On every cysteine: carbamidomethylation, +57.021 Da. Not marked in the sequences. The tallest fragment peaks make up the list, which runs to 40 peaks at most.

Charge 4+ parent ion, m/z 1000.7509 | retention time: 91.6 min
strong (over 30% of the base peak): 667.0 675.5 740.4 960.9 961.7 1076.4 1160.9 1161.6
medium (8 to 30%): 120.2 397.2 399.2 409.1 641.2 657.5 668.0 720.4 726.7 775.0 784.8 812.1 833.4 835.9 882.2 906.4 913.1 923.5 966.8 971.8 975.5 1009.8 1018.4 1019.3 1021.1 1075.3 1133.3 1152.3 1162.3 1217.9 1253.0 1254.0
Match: not identified

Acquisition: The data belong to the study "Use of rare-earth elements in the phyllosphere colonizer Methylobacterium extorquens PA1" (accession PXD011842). The sample derives from Methylorubrum extorquens PA1. Recorded for this sample: strain: PA1; material: bacterial cells. Proteins were cut into peptides with trypsin. The spectra come from Orbitrap Fusion, and fragmentation was by HCD. Fragments were measured at unit resolution, so match them within 0.5 m/z.